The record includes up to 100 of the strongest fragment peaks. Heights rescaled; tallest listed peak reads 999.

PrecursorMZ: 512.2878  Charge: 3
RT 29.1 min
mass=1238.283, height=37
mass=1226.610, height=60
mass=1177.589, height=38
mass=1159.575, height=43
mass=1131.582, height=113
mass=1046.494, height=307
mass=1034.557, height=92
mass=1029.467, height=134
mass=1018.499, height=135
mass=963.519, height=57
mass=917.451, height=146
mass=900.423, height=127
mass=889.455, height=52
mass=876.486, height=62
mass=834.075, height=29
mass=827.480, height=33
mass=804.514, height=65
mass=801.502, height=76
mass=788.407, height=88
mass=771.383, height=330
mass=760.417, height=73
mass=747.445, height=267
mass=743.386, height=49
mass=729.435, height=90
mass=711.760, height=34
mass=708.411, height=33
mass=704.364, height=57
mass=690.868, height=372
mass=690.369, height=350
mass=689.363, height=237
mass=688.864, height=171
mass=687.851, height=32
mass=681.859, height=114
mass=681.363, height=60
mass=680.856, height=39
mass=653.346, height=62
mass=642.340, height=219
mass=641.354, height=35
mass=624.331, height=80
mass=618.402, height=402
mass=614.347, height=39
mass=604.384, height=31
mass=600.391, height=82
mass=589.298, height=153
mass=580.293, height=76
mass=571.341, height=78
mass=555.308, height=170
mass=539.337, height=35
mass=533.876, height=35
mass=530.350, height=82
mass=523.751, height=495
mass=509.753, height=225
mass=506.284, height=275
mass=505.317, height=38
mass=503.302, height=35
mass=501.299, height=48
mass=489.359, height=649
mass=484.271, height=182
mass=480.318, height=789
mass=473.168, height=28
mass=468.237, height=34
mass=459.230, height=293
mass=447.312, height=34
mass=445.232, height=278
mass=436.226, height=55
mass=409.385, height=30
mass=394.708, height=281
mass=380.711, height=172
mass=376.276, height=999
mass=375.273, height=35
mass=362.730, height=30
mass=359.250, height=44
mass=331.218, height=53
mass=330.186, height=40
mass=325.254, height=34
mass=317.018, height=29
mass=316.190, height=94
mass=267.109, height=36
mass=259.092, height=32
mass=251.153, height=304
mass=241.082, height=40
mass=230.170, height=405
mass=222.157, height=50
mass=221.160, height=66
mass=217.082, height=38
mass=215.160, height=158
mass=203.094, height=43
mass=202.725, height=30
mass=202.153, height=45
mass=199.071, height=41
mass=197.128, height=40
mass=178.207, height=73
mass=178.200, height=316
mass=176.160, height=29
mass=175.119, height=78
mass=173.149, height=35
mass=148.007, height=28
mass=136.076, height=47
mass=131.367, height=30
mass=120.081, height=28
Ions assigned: [(199.071, "int. SE-H2O"), (217.082, "int. SE"), (230.170, "cleaved tag"), (241.082, "int. EE-H2O"), (251.153, "b2++"), (259.092, "int. EE"), (330.186, "b4++"), (359.250, "y1-NH3"), (376.276, "y1"), (394.708, "b5++"), (459.230, "b6++"), (484.271, "b2-NH3"), (489.359, "y2"), (501.299, "b2"), (506.284, "parent-H2O+++"), (523.751, "b7++"), (555.308, "b3-NH3"), (580.293, "b8++"), (600.391, "y3-H2O"), (618.402, "y3"), (641.354, "b4-H2O"), (642.340, "b4-NH3"), (729.435, "y4-H2O"), (747.445, "y4"), (760.417, "a5"), (771.383, "b5-NH3"), (788.407, "b5"), (876.486, "y5"), (889.455, "a6"), (900.423, "b6-NH3"), (917.451, "b6"), (963.519, "y6"), (1018.499, "a7"), (1029.467, "b7-NH3"), (1034.557, "y7"), (1046.494, "b7"), (1131.582, "y8-H2O"), (1159.575, "b8")]
Candidates, best first:
* [TMT6plex]-RDASEEELK[TMT6plex]	0.99
Modifications: a TMT 6/10/11-plex tag on the N-terminus and a TMT 6/10/11-plex tag on K9; Molecular formula: C59[13C]8H113N15[15N]2O23; Matched intensity: 56%; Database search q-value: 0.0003; Species: Mus musculus; Neutral mass: 1533.842 Da; Order not fixed by the main ion series: R1-D2

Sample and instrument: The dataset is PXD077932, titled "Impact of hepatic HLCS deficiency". The biological material was derived from Mus musculus. Proteins were digested with trypsin. Recorded with HCD fragmentation (instrument: Orbitrap Fusion Lumos).